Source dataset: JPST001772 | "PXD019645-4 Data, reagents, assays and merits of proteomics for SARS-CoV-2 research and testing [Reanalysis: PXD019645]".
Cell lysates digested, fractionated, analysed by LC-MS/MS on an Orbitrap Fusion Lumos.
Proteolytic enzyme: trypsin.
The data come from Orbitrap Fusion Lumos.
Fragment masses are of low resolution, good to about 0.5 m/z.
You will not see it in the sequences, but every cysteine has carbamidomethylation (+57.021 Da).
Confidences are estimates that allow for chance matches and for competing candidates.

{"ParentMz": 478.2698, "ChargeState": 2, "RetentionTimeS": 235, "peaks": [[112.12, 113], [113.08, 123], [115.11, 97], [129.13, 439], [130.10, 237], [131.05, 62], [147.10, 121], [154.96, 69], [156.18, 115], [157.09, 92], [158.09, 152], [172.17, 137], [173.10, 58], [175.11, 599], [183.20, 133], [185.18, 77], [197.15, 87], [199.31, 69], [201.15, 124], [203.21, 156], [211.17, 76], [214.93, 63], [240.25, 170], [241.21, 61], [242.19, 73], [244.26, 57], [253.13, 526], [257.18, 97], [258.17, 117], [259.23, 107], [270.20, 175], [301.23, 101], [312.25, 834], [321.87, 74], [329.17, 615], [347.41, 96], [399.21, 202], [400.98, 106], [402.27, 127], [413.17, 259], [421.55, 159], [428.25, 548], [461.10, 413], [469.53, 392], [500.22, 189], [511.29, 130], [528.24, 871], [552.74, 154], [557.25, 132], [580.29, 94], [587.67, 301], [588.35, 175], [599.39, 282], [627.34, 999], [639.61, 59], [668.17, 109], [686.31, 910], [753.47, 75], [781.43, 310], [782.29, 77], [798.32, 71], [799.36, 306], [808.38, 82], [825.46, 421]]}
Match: IREEVPGR
Confidence: 99%
Mods: none
Elemental formula: C40H70N14O13
Error: +0.4 ppm
Intensity explained: 50%
Cleavages seen: 5 of 7
Order not fixed by the main ion series: I1-R2, P6-G7
Matched peaks: 175.11 -> y1, 329.17 -> y3, 428.25 -> y4, 557.25 -> y5, 686.31 -> y6, 270.20 -> b2, 399.21 -> b3, 528.24 -> b4, 627.34 -> b5, 781.43 -> b7, 158.09 -> y1-17, 253.13 -> b2-17, 511.29 -> b4-17, 242.19 -> a2, 599.39 -> a5, 753.47 -> a7, 469.53 -> parent-18(2+), 782.29 -> b7 isotope